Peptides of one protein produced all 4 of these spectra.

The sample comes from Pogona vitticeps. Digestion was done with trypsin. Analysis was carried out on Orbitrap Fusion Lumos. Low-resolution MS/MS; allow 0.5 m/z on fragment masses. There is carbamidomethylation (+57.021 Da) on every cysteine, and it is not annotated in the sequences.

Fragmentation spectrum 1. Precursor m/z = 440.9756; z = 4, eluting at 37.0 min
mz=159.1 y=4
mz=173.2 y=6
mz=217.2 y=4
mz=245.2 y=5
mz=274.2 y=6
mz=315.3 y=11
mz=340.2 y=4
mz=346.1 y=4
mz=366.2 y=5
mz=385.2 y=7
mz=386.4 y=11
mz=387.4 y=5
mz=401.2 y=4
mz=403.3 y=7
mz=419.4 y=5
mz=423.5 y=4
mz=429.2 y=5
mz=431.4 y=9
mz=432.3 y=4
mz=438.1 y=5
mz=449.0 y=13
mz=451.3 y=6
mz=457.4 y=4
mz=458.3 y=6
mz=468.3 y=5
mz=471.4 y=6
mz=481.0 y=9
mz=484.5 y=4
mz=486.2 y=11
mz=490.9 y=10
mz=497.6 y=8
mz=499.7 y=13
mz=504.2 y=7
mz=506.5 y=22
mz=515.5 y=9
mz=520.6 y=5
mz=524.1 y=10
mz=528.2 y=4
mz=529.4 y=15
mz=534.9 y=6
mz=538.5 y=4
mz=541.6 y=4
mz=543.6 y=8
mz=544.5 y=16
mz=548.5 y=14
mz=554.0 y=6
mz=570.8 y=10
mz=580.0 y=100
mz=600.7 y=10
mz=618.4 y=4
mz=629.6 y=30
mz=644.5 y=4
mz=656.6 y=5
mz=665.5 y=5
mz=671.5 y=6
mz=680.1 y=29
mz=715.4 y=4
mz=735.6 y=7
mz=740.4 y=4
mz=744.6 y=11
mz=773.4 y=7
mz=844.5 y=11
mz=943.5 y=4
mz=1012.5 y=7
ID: TGDETVFDRPKEAPAK (99%)
Assigned peaks: 159.1 [b2], 274.2 [b3], 315.3 [y3], 386.4 [y4], 403.3 [b4], 449.0 [y8²⁺], 486.2 [b5-H2O], 504.2 [b5], 506.5 [y9²⁺], 515.5 [y5], 580.0 [y10²⁺], 629.6 [y11²⁺], 740.4 [y7], 744.6 [y13²⁺]

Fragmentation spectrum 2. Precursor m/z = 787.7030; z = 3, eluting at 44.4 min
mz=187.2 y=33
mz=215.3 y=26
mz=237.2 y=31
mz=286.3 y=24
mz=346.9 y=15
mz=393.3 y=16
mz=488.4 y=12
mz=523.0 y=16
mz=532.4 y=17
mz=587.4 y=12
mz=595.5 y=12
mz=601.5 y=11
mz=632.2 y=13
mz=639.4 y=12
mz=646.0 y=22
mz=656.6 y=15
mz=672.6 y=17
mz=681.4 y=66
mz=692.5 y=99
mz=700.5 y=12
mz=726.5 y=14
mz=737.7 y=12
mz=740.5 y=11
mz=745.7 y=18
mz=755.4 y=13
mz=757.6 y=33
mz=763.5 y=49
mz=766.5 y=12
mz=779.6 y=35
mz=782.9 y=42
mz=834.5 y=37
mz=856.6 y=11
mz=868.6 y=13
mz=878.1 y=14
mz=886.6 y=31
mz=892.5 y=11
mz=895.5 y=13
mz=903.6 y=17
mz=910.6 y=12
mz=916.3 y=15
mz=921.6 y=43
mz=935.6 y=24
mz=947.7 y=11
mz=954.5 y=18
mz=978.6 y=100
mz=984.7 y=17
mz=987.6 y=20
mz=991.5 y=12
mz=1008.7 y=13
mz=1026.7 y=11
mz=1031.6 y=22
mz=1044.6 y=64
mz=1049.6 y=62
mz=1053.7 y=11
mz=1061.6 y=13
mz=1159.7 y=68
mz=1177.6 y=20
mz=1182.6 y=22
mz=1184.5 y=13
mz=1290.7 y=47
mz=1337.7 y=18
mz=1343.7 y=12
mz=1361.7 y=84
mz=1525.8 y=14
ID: TYQVM(ox)KQCEQAGSAAPSVFSR (99%)
Assigned peaks: 237.2 [a2], 346.9 [y6²⁺], 393.3 [b3], 595.5 [y5], 639.4 [b5], 692.5 [y6], 755.4 [b13-H2O²⁺], 763.5 [y7], 834.5 [y8], 895.5 [b7], 921.6 [y9], 935.6 [y17²⁺], 978.6 [y10], 1031.6 [y11-H2O], 1049.6 [y11], 1177.6 [y12], 1184.5 [b9]

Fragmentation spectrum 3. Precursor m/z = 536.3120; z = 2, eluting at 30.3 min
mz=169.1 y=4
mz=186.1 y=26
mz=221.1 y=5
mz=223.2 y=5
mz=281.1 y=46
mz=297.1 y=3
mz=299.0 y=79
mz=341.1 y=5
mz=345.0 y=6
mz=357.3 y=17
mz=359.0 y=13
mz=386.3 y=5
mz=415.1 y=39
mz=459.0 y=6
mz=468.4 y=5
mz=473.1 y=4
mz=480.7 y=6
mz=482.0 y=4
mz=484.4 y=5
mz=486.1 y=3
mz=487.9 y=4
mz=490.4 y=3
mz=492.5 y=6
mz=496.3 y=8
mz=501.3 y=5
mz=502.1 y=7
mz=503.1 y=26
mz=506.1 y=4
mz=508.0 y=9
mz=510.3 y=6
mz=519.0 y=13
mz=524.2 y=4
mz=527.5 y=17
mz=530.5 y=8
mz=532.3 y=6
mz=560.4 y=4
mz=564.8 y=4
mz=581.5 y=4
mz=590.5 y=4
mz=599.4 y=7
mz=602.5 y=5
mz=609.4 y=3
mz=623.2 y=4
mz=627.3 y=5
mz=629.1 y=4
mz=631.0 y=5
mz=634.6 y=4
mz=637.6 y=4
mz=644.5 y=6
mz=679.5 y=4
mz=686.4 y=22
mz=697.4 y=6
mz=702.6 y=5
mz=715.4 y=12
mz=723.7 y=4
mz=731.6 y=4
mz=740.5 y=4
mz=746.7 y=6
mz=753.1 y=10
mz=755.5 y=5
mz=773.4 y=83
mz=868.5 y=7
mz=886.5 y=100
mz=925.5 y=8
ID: GKLSSNQPIK (99%)
Assigned peaks: 169.1 [b2-NH3], 186.1 [b2], 281.1 [b3-H2O], 357.3 [y3], 386.3 [b4], 468.4 [y4-NH3], 508.0 [y9²⁺], 527.5 [p-H2O²⁺], 599.4 [y5], 686.4 [y6], 697.4 [b7-H2O], 715.4 [b7], 755.5 [y7-H2O], 773.4 [y7], 868.5 [y8-H2O], 886.5 [y8], 925.5 [b9]

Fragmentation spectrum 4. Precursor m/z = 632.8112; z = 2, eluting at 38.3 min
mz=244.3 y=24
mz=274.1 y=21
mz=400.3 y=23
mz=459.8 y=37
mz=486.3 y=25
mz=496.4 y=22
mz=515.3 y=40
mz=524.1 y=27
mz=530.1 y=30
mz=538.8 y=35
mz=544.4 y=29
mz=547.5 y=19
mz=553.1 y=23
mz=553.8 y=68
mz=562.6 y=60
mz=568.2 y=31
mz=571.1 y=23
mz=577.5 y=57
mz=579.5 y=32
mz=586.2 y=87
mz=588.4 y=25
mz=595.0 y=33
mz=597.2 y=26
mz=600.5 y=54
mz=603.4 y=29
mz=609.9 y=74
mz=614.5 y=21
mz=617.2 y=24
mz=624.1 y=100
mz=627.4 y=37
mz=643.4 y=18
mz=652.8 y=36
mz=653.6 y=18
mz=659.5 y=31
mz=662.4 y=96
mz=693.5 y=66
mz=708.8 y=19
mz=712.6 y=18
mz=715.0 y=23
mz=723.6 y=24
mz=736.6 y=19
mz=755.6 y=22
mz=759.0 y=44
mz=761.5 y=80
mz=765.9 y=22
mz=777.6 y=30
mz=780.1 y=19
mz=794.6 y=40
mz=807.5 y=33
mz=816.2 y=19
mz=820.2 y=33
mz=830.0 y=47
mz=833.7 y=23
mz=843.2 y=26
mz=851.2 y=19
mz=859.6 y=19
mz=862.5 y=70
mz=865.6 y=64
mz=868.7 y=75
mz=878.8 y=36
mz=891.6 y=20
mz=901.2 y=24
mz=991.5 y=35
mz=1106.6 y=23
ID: TGDETVFDRPK (99%)
Assigned peaks: 244.3 [y2], 274.1 [b3], 400.3 [y3], 496.4 [y8²⁺], 515.3 [y4], 553.8 [y9²⁺], 603.4 [b6], 624.1 [p-H2O²⁺], 662.4 [y5], 761.5 [y6], 862.5 [y7], 991.5 [y8], 1106.6 [y9]

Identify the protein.
Musculoskeletal embryonic nuclear protein 1 (LOC110080623, A0ABM5FKC3).

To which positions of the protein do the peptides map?
GKLSSNQPIK (342-351), TYQVMKQCEQAGSAAPSVFSR (354-374), TGDETVFDRPK (377-387), TGDETVFDRPKEAPAK (377-392).

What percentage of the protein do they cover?
Out of 396 residues, 47; that is 12%.